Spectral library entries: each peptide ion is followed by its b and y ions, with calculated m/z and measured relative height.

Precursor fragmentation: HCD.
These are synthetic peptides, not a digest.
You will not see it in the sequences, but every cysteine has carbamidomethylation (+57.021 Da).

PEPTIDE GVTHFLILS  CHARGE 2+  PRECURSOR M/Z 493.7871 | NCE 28
106.050 23 y1+
219.134 25 y2+
328.182 3 b6++
384.724 4 b7++
395.204 3 b4+
542.272 11 b5+
655.356 60 b6+
768.440 100 b7+
881.524 14 b8+

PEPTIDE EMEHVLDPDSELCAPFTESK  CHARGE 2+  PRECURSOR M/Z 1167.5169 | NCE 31
147.113 2 y1+
234.145 19 y2+
363.187 8 y3+
464.235 22 y4+
527.192 68 b4+
611.304 2 y5+
626.260 80 b5+
698.308 2 b12++
708.356 100 y6+
739.344 35 b6+
779.393 29 y7+
854.371 92 b7+
939.424 16 y8+
972.954 12 y17++
1052.508 8 y9+
1066.451 6 b9+
1181.551 3 y10+
1268.583 14 y11+
1282.526 3 b11+
1395.610 6 b12+
1480.662 57 y13+
1555.640 3 b13+
1595.689 11 y14+
1626.677 6 b14+
1708.773 9 y15+

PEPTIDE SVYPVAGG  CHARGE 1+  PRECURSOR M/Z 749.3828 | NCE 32
187.108 16 b2+
204.098 15 y3+
303.166 8 y4+
350.171 13 b3+
400.219 100 y5+
447.224 15 b4+
546.292 2 b5+
563.282 25 y6+
617.329 3 b6+

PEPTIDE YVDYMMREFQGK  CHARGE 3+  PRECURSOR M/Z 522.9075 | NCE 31
147.113 6 y1+
204.134 15 y2+
263.139 9 b2+
332.193 3 y3+
378.166 4 b3+
448.226 2 y7++
479.261 2 y4+
513.747 8 y8++
595.278 27 y9++
608.304 1 y5+
652.792 100 y10++
702.326 30 y11++
764.405 2 y6+
895.445 5 y7+
1026.486 4 y8+

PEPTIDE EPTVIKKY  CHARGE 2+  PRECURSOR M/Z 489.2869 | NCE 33
182.081 100 y1+
227.103 9 b2+
310.176 95 y2+
325.715 7 y5++
376.239 17 y6++
398.750 22 b7++
424.766 31 y7++
438.271 88 y3+
551.355 76 y4+
650.424 24 y5+
751.471 41 y6+
796.493 34 b7+